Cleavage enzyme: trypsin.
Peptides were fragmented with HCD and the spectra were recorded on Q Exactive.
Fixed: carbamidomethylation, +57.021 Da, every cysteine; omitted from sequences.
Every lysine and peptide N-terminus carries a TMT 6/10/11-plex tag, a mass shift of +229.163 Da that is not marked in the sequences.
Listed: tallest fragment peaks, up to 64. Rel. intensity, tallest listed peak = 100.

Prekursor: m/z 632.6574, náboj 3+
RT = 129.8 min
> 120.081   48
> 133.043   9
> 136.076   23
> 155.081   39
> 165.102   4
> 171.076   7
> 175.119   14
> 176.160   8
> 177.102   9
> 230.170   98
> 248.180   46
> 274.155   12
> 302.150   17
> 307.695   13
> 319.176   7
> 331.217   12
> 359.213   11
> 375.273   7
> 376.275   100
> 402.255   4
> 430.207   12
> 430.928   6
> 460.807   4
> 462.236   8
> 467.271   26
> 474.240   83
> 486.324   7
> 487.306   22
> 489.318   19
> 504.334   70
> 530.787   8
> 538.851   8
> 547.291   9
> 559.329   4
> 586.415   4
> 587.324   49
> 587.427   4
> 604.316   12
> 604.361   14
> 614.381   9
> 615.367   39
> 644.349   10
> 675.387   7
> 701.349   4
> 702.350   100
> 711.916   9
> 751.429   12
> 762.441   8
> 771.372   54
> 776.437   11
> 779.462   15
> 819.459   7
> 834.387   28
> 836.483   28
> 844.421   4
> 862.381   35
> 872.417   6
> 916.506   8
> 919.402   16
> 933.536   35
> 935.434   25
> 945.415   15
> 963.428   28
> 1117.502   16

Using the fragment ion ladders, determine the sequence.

The 3+ precursor ion, m/z 632.6574, has neutral mass 1894.950 Da.

Here is the y series, read from the C-terminus and starting from water plus a proton (19.018):
y1 376.275: +357.257 = K(+229.16)
y2 504.334: +128.059 = Q
y4 779.462: +275.128 = a mass that would fit F + Q
y5 836.483: +57.021 = G
y6 933.536: +97.053 = P
Remaining mass between the last y ion and MH+: 962.42 = an open gap

b ions: N-terminus first, starting mass one proton (1.007):
b1 359.213: +358.206 = E with the terminal +229.16
b2 474.240: +115.027 = D
b3 587.324: +113.084 = L/I
b4 702.350: +115.026 = D
b5 862.381: +160.031 = C(+57.02)
b6 963.428: +101.047 = T
b8 1117.502: +154.074 = a mass that would fit G + P

These steps get as far as EDLDCTPG[275.128]QK, leaving the gaps open. L = Leu or Ile.

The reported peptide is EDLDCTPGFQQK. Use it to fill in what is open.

FQ weighs 275.127, for the gap of 275.128.
Its calculated mass is 1894.950 Da, and the precursor gives 1894.950.

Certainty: 0.99
Assignments:
- 120.081: imm. F
- 133.043: imm. C(cam)
- 155.081: internal PG
- 230.170: cleaved tag
- 302.150: internal PGF
- 331.217: a1
- 359.213: b1
- 376.275: y1
- 430.207: internal PGFQ
- 467.271: y6++
- 474.240: b2
- 486.324: y2-H2O
- 487.306: y2-NH3
- 504.334: y2
- 559.329: a3
- 587.324: b3
- 614.381: y3-H2O
- 615.367: y3-NH3
- 702.350: b4
- 762.441: y4-NH3
- 779.462: y4
- 819.459: y5-NH3
- 834.387: a5
- 836.483: y5
- 862.381: b5
- 916.506: y6-NH3
- 933.536: y6
- 935.434: a6
- 945.415: b6-H2O
- 963.428: b6
- 1117.502: b8